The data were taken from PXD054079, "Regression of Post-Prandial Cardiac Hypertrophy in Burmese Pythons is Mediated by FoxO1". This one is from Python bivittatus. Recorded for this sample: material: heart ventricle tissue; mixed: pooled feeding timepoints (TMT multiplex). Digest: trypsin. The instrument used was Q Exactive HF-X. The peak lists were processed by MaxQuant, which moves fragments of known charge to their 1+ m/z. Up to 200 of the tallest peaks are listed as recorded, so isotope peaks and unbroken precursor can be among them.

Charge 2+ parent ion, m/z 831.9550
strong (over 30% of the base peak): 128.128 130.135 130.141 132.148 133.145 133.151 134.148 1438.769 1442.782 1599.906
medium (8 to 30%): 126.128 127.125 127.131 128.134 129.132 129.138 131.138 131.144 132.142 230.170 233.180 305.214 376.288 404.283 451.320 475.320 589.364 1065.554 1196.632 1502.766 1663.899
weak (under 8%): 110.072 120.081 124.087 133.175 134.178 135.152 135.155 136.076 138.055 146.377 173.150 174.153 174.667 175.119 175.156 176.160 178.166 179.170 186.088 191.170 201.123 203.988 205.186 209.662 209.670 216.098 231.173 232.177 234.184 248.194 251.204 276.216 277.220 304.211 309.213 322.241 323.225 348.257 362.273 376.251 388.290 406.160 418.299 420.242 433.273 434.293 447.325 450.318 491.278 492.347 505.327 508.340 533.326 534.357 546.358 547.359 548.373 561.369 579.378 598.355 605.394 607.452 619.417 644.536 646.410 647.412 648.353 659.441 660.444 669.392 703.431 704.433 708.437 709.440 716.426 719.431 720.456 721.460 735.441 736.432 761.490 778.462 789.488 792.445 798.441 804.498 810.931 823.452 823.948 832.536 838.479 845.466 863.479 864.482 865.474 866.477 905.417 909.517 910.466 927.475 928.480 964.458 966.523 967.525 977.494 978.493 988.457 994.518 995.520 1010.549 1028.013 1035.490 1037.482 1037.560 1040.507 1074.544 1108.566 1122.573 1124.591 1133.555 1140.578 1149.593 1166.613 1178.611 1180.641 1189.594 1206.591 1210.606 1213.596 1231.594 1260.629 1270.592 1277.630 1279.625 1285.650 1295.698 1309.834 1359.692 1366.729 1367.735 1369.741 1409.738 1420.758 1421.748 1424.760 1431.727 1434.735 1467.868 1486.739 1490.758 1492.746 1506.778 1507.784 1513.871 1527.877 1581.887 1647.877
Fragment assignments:
* 134.148 = reporter
* 133.145 = reporter
* 132.148 = reporter
* 133.151 = reporter
* 130.141 = reporter
* 130.135 = reporter
* 128.128 = reporter
* 129.132 = reporter
* 132.142 = reporter
* 131.138 = reporter
* 127.125 = reporter
* 128.134 = reporter
* 404.283 = b1
* 131.144 = reporter
* 129.138 = reporter
* 127.131 = reporter
* 451.320 = y1
* 376.288 = a1
* 126.128 = reporter
* 305.214 = whole tag
* 1065.554 = b7
* 475.320 = b2
* 589.364 = b3
* 605.394 = y3-CH4SO
* 534.357 = y2-CH4SO
* 736.432 = b4
* 1124.591 = y7-CH4SO
* 865.474 = b5
* 994.518 = b6
* 1010.549 = y6-CH4SO
* 669.392 = y3
* 598.355 = y2
* 798.441 = y4
* 708.437 = a4
* 561.369 = a3
* 864.482 = y5-CH4SO+i
* 863.479 = y5-CH4SO
* 135.152 = reporter
* 1074.544 = y6
* 966.523 = a6
* 1037.560 = a7
* 927.475 = y5
* 120.081 = imm. F
* 447.325 = a2
* 434.293 = y1-NH3
* 406.160 = internal FEE
* 135.155 = reporter
* 977.494 = b6-NH3
Assignment: [+304.2071]-VANFEEAM[+15.9949]K[+304.2071]
Assignment confidence: confident
Calculated monoisotopic mass: 1661.8944 Da
Precursor mass error: +0.6 ppm
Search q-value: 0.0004
Source protein: Collagen alpha-3(VI) chain isoform X1 (COL6A3, A0A9F5IM57)
Organism: Python bivittatus